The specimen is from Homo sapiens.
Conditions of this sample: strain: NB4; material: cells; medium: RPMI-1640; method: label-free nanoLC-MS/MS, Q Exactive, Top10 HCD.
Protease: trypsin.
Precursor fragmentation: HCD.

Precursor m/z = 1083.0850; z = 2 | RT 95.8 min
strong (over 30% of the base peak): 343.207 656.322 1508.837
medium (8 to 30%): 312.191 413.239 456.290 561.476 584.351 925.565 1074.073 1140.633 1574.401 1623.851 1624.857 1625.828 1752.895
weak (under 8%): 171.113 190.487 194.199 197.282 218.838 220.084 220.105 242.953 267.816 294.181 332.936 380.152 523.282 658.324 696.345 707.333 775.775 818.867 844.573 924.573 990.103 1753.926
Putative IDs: {"TPLTQDPASITDNLLQLPAR picked at isotope +1": "90%"}
Chemical formula: C94H158N26O32; Monoisotopic mass: 2163.1535 Da; Matched intensity: 67%; Bonds covered: 9 of 19; Protein: Splicing factor ESS-2 homolog (ESS2, Q96DF8); Protein positions: 450-469; Protein's organism: Homo sapiens; Measured neutral mass: 2164.155 Da (M+1 peak)
Ions assigned:
171.113	a2+
294.181	b3-H2O+
312.191	b3+
343.207	y3+
413.239	b4+
456.290	y4+
523.282	b5-H2O+
584.351	y5+
656.322	b6+
924.573	y8+
1074.073	precursor-NH3++
1140.633	y10+
1508.837	y14+
1623.851	y15+
1624.857	y15+ isotope